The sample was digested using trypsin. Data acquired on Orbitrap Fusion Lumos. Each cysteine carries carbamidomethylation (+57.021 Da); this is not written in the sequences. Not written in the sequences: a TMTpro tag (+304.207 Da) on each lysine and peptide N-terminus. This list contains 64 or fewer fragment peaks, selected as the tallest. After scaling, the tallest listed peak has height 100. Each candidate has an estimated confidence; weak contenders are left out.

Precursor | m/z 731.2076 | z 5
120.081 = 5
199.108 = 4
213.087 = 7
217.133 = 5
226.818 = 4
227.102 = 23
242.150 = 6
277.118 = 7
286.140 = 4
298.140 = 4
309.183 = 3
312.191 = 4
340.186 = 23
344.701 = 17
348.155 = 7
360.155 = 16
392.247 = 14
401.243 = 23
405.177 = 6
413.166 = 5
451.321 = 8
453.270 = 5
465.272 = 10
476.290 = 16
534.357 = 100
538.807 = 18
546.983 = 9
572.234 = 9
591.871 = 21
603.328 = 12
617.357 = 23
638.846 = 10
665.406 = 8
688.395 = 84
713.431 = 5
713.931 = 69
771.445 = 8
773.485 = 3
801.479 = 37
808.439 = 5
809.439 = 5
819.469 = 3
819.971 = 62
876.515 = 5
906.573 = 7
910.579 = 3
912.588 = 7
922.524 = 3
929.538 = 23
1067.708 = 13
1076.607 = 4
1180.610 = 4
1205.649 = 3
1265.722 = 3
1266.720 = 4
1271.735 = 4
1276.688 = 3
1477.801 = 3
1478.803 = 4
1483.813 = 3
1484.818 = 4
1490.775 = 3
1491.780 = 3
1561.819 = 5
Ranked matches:
1. SPAGAIQFEAVDAPEIIPDPFDPSKK: 0.99
Elemental formula: C149[13C]21H266N32[15N]6O49
Theoretical neutral mass: 3651.0018 Da
Backbone bonds with an ion: 18 of 25
Order taken from the database: P2-G4, V11-D12, P14-I16, P23-K25
Labelled peaks: imm(F) 120.081 | int PE-CO 199.108 | int PD 213.087 | int PE 227.102 | int IQ 242.150 | int FE 277.118 | int AVD 286.140 | int APE 298.140 | int PEI 340.186 | int FEA 348.155 | int DPF 360.155 | b1 392.247 | int QFE 405.177 | int DAPE 413.166 | y1 451.321 | int PEII 453.270 | y7^3 476.290 | y4^2 534.357 | y9^3 546.983 | int PDPFD 572.234 | y5^2 591.871 | b4 617.357 | y6^2 665.406 | b5 688.395 | y7^2 713.931 | y8^2 771.445 | a6 773.485 | b6 801.479 | y9^2 819.971 | y10^2 876.515 | b7 929.538 | y4 1067.708 | b8 1076.607 | b9 1205.649 | b10 1276.688 | b12 1490.775 | b12 iso1 1491.780 | b13 1561.819